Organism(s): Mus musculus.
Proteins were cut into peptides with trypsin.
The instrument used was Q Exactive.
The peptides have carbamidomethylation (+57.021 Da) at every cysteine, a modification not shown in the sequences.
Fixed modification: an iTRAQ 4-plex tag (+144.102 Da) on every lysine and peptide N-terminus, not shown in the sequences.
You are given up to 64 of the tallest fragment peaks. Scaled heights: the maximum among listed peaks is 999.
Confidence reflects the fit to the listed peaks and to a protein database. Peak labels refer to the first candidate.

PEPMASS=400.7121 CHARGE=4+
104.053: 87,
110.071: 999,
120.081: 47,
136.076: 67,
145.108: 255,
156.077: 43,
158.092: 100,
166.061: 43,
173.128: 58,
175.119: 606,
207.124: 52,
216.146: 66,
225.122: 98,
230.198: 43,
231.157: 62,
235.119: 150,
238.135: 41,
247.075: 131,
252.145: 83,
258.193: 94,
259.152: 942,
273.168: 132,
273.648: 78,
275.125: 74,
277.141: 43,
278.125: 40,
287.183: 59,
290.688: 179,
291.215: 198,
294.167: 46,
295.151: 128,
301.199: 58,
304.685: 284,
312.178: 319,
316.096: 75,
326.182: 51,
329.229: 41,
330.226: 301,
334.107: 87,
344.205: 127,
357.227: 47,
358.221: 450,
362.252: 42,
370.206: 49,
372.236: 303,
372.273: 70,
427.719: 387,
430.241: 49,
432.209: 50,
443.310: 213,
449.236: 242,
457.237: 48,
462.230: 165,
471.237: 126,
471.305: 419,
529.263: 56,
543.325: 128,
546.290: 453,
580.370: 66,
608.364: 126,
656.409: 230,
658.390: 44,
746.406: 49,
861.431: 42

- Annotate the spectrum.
  104.053 (imm(M)), 110.071 (imm(H)), 145.108 (cleaved tag), 158.092 (y1-NH3), 175.119 (y1), 207.124 (internal PH-CO), 225.122 (y3 2+), 230.198 (a1), 235.119 (internal PH), 247.075 (internal MD), 258.193 (b1), 273.648 (y4 2+), 275.125 (internal HH), 294.167 (y2-H2O), 295.151 (y2-NH3), 304.685 (b4 2+), 312.178 (y2), 316.096 (internal MDS-H2O), 334.107 (internal MDS), 370.206 (b5 2+), 372.236 (b2), 427.719 (b6 2+), 432.209 (y3-NH3), 443.310 (a3), 449.236 (y3), 462.230 (b7-H2O 2+), 471.237 (b7 2+), 471.305 (b3), 529.263 (y4-NH3), 546.290 (y4), 580.370 (a4), 608.364 (b4), 746.406 (y6), 861.431 (y7)

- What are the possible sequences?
  LNVHMDSIPHHR
Assignment confidence: 99%
Could also be: nothing close

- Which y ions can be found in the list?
  y1, y2, y3, y4, y6 and y7.

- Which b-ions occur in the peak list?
  b1, b2, b3, b4, b5, b6 and b7.